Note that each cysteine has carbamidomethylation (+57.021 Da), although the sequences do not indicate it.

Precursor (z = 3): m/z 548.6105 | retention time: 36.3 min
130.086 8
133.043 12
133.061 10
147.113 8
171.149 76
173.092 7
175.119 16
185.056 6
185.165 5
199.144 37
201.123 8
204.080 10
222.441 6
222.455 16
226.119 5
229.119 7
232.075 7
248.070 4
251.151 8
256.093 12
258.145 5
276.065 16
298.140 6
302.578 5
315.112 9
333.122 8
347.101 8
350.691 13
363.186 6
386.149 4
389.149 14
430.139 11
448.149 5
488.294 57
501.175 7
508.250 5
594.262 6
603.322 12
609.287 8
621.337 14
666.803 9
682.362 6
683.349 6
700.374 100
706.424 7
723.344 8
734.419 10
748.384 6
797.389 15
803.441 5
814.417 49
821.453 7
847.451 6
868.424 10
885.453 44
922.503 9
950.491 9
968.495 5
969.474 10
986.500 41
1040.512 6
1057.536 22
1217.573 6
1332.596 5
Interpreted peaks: 133.043 [imm(C(cam))], 171.149 [a(2)], 173.092 [internal-AT], 175.119 [y(1)], 199.144 [b(2)], 201.123 [internal-ID-CO], 204.080 [internal-CA-CO], 229.119 [internal-ID], 232.075 [internal-CA], 248.070 [internal-DC-CO], 276.065 [internal-DC], 315.112 [internal-CAT-H2O], 333.122 [internal-CAT], 347.101 [internal-DCA], 350.691 [y(6) 2+], 389.149 [internal-IDC], 448.149 [internal-DCAT], 488.294 [y(4)], 603.322 [y(5)], 609.287 [y(11) 2+], 666.803 [y(12) 2+], 682.362 [y(6)-H2O], 683.349 [y(6)-NH3], 700.374 [y(6)], 723.344 [y(13) 2+], 797.389 [y(7)-NH3], 814.417 [y(7)], 868.424 [y(8)-NH3], 885.453 [y(8)], 968.495 [y(9)-H2O], 969.474 [y(9)-NH3], 986.500 [y(9)], 1040.512 [y(10)-NH3], 1057.536 [y(10)], 1217.573 [y(11)], 1332.596 [y(12)]
Candidate peptides:
1) VVIDCATANPDGQKR (0.99)
Modifications: only the fixed ones
Formula: C67H114N22O24S
Monoisotopic mass: 1642.8097 Da
Share of listed intensity explained: 76%
Cleavages seen: 11 of 14
Protein's organism: Cajanus cajan
Order not shown by the fragments: G12-K14

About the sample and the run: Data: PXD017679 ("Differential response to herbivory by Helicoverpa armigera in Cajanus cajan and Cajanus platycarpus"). Source species: Cajanus cajan. Digestion was done with trypsin. The instrument used was Q Exactive HF.